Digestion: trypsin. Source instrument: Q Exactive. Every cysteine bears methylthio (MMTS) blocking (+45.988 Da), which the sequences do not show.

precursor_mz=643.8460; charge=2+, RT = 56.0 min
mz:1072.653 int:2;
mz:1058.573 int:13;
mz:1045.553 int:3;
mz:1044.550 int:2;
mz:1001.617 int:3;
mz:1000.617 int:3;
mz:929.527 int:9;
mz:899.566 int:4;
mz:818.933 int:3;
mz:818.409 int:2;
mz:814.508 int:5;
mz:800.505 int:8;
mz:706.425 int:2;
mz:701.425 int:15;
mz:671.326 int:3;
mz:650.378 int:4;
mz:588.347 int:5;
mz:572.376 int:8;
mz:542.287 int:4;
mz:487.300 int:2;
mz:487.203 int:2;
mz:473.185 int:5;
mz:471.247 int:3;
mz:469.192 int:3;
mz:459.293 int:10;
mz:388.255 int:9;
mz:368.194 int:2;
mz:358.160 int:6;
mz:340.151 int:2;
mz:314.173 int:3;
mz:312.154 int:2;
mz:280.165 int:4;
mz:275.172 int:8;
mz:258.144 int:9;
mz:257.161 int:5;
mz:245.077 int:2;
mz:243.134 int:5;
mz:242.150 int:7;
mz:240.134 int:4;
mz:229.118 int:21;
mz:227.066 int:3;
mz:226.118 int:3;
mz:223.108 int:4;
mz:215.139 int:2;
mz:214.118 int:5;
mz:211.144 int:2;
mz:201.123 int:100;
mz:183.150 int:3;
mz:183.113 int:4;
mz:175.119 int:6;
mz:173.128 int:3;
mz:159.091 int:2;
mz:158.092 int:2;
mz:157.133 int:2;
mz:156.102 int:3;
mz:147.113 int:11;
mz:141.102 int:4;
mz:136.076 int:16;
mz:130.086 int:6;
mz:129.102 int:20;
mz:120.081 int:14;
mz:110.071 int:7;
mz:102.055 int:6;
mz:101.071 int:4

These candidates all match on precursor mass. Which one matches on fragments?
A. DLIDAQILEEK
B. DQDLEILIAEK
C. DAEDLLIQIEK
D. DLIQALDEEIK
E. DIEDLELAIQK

E fits best.

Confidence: secure
Peak labels:
101.071 → Q immonium
102.055 → E immonium
129.102 → y1-H2O
130.086 → y1-NH3
147.113 → y1
201.123 → a2
215.139 → internal-IE-CO
227.066 → internal-ED-H2O
229.118 → b2
242.150 → internal-IQ
243.134 → internal-IE
245.077 → internal-ED
257.161 → y2-H2O
258.144 → y2-NH3
275.172 → y2
314.173 → internal-ELA
340.151 → b3-H2O
358.160 → b3
388.255 → y3
459.293 → y4
471.247 → internal-IEDL
473.185 → b4
487.203 → internal-EDLE
572.376 → y5
701.425 → y6
814.508 → y7
929.527 → y8
1058.573 → y9